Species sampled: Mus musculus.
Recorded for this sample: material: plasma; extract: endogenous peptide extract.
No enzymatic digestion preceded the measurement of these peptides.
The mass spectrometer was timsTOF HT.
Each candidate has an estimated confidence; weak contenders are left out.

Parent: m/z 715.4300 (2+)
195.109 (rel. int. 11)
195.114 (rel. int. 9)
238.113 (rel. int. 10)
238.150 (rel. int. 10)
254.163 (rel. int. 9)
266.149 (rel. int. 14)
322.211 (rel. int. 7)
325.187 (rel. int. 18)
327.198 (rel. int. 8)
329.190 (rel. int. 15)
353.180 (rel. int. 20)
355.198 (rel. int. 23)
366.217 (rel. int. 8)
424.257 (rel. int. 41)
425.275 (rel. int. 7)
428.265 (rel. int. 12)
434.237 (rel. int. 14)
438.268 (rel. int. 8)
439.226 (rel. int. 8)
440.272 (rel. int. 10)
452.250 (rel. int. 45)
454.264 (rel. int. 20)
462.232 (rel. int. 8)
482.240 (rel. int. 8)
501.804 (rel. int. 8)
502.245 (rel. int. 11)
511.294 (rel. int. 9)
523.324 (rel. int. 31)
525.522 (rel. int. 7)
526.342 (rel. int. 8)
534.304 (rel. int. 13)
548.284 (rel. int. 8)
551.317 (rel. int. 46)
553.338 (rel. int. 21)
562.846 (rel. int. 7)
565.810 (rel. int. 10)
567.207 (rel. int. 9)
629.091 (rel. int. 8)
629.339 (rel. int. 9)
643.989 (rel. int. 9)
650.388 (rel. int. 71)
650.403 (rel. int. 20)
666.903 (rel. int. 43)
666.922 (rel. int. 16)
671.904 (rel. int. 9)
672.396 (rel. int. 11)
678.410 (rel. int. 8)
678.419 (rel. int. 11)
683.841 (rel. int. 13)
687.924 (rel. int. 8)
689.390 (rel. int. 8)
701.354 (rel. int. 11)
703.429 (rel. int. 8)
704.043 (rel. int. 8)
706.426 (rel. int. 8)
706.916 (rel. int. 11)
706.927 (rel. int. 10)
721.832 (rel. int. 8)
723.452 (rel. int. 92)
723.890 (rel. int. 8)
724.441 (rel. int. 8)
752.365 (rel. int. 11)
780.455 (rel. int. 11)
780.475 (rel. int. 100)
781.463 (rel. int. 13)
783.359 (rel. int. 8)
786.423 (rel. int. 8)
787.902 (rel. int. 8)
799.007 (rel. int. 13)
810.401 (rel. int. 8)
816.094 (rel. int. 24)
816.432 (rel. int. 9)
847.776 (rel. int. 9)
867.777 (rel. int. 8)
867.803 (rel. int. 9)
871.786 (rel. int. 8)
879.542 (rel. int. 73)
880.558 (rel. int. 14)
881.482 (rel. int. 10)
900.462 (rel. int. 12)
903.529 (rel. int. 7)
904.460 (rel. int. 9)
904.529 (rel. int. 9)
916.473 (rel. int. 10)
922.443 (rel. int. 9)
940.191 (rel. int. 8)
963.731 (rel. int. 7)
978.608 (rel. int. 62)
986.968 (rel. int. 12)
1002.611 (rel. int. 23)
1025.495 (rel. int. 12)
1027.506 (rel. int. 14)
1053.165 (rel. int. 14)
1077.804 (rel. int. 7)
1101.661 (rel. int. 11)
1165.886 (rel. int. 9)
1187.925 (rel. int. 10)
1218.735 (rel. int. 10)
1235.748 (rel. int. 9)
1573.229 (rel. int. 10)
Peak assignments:
- 329.190: y(3)
- 428.265: y(4)
- 723.452: y(7)
- 780.475: y(8)
- 879.542: y(9)
- 440.272: y(9)^2
- 978.608: y(10)
- 1235.748: y(13)
- 666.903: y(14)^2
- 195.114: b(2)
- 266.149: b(3)
- 353.180: b(4)
- 452.250: b(5)
- 551.317: b(6)
- 650.388: b(7)
- 903.529: b(10)
- 1002.611: b(11)
- 1101.661: b(12)
- 1218.735: y(13)-17
- 434.237: b(5)-18
- 689.390: b(8)-18
- 238.150: a(3)
- 325.187: a(4)
- 424.257: a(5)
- 523.324: a(6)
- 706.426: parent-18^2
- 706.916: parent-17^2
- 254.163: internal PR
- 355.198: internal PASV
- 454.264: internal PASVV
- 706.927: parent-18^2 M+1
Match: PPASVVVGPVVVPRG (0.99)
Molecular formula: C66H112N18O17 | Backbone bonds with an ion: 11 of 14 | Protein: Alpha-2-HS-glycoprotein (Ahsg, P29699) | Residues: 276-290 | Organism: Mus musculus | Measured neutral mass: 1428.845 Da | Residues whose order the peaks leave open: P9-V10, P13-G15